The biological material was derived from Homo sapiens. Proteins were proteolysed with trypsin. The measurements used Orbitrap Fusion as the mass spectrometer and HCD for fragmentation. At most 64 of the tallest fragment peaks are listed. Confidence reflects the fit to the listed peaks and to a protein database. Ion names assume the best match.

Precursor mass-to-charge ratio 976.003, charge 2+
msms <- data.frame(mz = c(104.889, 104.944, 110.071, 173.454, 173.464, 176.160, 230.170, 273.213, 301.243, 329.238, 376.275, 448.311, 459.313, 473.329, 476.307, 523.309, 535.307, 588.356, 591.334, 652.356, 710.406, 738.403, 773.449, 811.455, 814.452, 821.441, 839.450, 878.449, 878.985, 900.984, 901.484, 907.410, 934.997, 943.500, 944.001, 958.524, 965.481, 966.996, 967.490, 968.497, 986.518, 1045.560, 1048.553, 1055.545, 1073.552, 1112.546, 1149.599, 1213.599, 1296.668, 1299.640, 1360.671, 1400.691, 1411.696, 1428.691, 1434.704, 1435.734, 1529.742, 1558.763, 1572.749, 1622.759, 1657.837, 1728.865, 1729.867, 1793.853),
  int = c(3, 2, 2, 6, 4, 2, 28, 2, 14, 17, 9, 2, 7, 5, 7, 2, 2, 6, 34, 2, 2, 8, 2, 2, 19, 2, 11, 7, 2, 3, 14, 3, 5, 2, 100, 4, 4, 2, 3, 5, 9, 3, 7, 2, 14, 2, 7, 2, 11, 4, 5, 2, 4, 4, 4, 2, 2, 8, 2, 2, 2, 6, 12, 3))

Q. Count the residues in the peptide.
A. It contains 12 residues.

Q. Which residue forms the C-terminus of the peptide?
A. K, lysine.

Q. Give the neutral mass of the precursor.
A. The calculation (m/z − 1.00728) × 2 returns 1949.991 Da.

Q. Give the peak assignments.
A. y1 at 376.275, y2 at 523.309, y3 at 652.356, y5 at 878.449, y6 at 965.481, y7 at 1112.546, y8 at 1213.599, y9 at 1360.671, y11 at 1622.759, b1 at 329.238, b2 at 476.307, b3 at 591.334, b4 at 738.403, b5 at 839.450, b6 at 986.518, b7 at 1073.552, b9 at 1299.640, b10 at 1428.691, y2-CH4SO at 459.313, y3-CH4SO at 588.356, y5-CH4SO at 814.452, y6-CH4SO at 901.484, y7-CH4SO at 1048.553, y8-CH4SO at 1149.599, y9-CH4SO at 1296.668, y10-CH4SO at 1411.696, y11-CH4SO at 1558.763, b5-H2O at 821.441, b7-H2O at 1055.545, a1 at 301.243, a2 at 448.311, a4 at 710.406, a5 at 811.455, a6 at 958.524, a7 at 1045.560, a10 at 1400.691, prec-CH4SO²⁺ at 944.001, prec-H2O²⁺ at 966.996, prec-NH3²⁺ at 967.490, cleaved tag at 230.170

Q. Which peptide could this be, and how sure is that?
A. (+229.16)-VFDFTFSPEEM(+15.99)K(+229.16) (almost certain)

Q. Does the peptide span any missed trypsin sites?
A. Missed sites: 0.

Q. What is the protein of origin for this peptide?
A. Aldo-keto reductase family 1 member A1 (AKR1A1, P14550), residues 276 to 287.

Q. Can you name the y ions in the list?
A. y1, y2, y3, y5, y6, y7, y8, y9 and y11.